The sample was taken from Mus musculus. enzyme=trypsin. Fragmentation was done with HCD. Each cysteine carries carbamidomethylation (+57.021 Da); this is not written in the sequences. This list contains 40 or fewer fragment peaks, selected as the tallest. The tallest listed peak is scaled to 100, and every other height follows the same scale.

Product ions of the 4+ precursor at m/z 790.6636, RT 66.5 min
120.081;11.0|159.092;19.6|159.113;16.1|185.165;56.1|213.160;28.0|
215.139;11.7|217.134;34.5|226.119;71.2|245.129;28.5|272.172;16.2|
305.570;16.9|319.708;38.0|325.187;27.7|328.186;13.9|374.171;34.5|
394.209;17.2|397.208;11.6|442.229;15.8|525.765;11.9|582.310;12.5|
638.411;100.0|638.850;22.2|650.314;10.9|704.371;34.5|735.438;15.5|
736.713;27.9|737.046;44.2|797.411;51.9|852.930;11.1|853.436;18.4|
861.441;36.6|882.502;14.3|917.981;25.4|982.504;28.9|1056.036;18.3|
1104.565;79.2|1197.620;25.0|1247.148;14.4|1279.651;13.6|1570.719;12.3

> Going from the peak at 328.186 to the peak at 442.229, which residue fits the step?
Peak-to-peak difference 114.043; matches asparagine (N), residue mass 114.043.

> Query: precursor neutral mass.
Taking the proton mass 1.00728 off the m/z and then multiplying by 4 gives 3158.625 Da.

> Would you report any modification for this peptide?
Nope.

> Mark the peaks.
y2 (272.17), y5 (638.41), y5^2 (319.71), y8^2 (525.77), y9^2 (582.31), y10^2 (638.85), y11^2 (704.37), y12^2 (797.41), y13^2 (861.44), y14^2 (917.98), y15^2 (982.50), y16^2 (1056.04), y17^2 (1104.57), y17^3 (736.71), y19^2 (1197.62), y20^2 (1247.15), b2 (213.16), b3 (328.19), b4 (442.23), b8 (853.44), y13-NH3^2 (852.93), b6-NH3 (650.31), a2 (185.17), internal-PF-CO (217.13), internal-PQ (226.12), internal-PF (245.13), internal-PQV (325.19), internal-PFE (374.17), immonium F (120.08), immonium W (159.09), y17^3 isotope (737.05)

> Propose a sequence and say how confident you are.
LVDNPQVSVPFELQWMLIHCDPLRPR
Confidence: 99%